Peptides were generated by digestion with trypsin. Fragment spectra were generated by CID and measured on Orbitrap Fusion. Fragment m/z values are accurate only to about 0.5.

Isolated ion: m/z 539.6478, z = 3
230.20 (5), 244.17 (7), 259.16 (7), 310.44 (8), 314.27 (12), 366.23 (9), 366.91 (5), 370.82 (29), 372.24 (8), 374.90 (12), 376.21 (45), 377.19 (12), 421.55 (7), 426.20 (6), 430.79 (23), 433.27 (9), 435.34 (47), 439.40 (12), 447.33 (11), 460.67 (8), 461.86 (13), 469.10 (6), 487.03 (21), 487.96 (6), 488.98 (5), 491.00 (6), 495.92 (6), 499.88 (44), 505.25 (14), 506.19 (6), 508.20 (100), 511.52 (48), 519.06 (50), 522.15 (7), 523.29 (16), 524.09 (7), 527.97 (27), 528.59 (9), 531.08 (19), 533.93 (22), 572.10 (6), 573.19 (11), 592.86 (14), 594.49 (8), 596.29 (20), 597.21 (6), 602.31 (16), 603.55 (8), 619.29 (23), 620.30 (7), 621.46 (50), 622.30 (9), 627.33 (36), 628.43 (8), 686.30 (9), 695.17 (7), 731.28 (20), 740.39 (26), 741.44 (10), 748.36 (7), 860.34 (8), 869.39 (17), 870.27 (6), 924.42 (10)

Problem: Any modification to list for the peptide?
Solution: Yes, this peptide has a TMT 6/10/11-plex tag on the N-terminus and a TMT 6/10/11-plex tag on K10.

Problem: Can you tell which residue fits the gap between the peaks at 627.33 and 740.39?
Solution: The difference is 113.06, which corresponds to leucine or isoleucine (L/I), residue mass 113.08.

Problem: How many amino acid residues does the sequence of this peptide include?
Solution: 10 residues in total.

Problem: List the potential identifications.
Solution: [TMT6plex]-LNAVLEENEK[TMT6plex]
Confidence in the match: very strong

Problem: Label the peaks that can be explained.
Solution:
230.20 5 n/a
244.17 7 n/a
259.16 7 n/a
310.44 8 n/a
314.27 12 n/a
366.23 9 n/a
366.91 5 n/a
370.82 29 b5 2+
372.24 8 n/a
374.90 12 n/a
376.21 45 y1
377.19 12 y1 iso1
421.55 7 n/a
426.20 6 b6-H2O 2+
430.79 23 n/a
433.27 9 n/a
435.34 47 b6 2+
439.40 12 y5 2+
447.33 11 n/a
460.67 8 n/a
461.86 13 n/a
469.10 6 n/a
487.03 21 n/a
487.96 6 n/a
488.98 5 n/a
491.00 6 n/a
495.92 6 y6 2+
499.88 44 b7 2+
505.25 14 y2
506.19 6 y2 iso1
508.20 100 n/a
511.52 48 n/a
519.06 50 n/a
522.15 7 n/a
523.29 16 n/a
524.09 7 n/a
527.97 27 n/a
528.59 9 n/a
531.08 19 n/a
533.93 22 n/a
572.10 6 n/a
573.19 11 n/a
592.86 14 n/a
594.49 8 n/a
596.29 20 n/a
597.21 6 n/a
602.31 16 y3-NH3
603.55 8 n/a
619.29 23 y3
620.30 7 y3 iso1
621.46 50 b9 2+
622.30 9 n/a
627.33 36 b4
628.43 8 b4 iso1
686.30 9 n/a
695.17 7 n/a
731.28 20 y4-NH3
740.39 26 b5
741.44 10 b5 iso1
748.36 7 y4
860.34 8 y5-NH3
869.39 17 b6
870.27 6 b6 iso1
924.42 10 n/a

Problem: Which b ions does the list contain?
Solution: b4, b5, b6, b7 and b9.

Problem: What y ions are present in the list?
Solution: y1, y2, y3, y4, y5 and y6.

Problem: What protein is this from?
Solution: Uncharacterized protein (PAPYR_9784, A0ABQ8UA69), residues 973 to 982.